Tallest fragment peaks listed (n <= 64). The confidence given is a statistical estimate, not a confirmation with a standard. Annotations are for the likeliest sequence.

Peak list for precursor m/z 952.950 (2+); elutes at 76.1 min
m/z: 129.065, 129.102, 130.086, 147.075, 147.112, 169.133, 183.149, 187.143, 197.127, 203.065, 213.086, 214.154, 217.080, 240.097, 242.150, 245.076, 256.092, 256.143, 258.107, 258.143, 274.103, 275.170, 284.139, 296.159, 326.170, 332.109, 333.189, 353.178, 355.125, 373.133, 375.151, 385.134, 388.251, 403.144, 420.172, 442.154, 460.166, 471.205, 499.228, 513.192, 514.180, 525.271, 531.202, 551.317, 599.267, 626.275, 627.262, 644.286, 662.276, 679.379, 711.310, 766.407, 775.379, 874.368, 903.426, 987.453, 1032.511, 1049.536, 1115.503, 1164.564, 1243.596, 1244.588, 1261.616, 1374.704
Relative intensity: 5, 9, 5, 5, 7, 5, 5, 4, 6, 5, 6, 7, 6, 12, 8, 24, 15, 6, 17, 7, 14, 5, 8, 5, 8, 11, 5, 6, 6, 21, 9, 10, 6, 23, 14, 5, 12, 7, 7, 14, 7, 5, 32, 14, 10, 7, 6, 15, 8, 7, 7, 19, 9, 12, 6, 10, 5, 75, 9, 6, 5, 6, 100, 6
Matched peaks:
| m/z | ion |
|---|---|
| 147.112 | y(1) +K |
| 275.170 | y(2) +Q |
| 388.251 | y(3) +L |
| 551.317 | y(4) +Y |
| 679.379 | y(5) +Q |
| 766.407 | y(6) +S |
| 1049.536 | y(8) +PW |
| 525.271 | y(8)^2 |
| 1164.564 | y(9) +D |
| 1261.616 | y(10) +P |
| 1374.704 | y(11) +I |
| 274.103 | b(3) +ASD |
| 403.144 | b(4) +E |
| 531.202 | b(5) +Q |
| 644.286 | b(6) +I |
| 129.102 | y(1)-18 |
| 130.086 | y(1)-17 |
| 258.143 | y(2)-17 |
| 1032.511 | y(8)-17 |
| 1243.596 | y(10)-18 |
| 1244.588 | y(10)-17 |
| 256.092 | b(3)-18 |
| 385.134 | b(4)-18 |
| 513.192 | b(5)-18 |
| 514.180 | b(5)-17 |
| 626.275 | b(6)-18 |
| 627.262 | b(6)-17 |
| 375.151 | a(4) |
| 203.065 | int SD |
| 213.086 | int PD |
| 214.154 | int QI-28 |
| 217.080 | int DE-28 |
| 240.097 | int EQ-18 |
| 242.150 | int QI |
| 245.076 | int DE |
| 256.143 | int PW-28 |
| 258.107 | int EQ |
| 284.139 | int PW |
| 326.170 | int IPD |
| 332.109 | int SDE |
| 355.125 | int DEQ-18 |
| 373.133 | int DEQ |
| 460.166 | int SDEQ |
| 499.228 | int PWSQ |
| 711.310 | int PDPWSQ |
| 775.379 | int PWSQYL |
Best candidate: ASDEQIPDPWSQYLQK
Assignment confidence: 99%
Chemical formula: C85H125N21O29; Theoretical neutral mass: 1903.8952 Da; Matched intensity: 83%; Bonds covered: 12 of 15; Protein: Trafficking protein particle complex 8 (Trappc8, A0A286YCX6); Location: 236-251; Residues the ladder does not order: A1-D3, P9-W10

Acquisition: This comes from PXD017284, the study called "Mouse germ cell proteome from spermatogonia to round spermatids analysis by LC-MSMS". The sample was taken from Mus musculus. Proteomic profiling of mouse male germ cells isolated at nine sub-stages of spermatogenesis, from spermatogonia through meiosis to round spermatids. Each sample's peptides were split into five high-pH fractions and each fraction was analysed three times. Recorded for this sample: material: male germ cells; fraction: fraction 2. The protein sample was treated with trypsin for digestion. MS instrument: Q Exactive HF | fragmentation: HCD.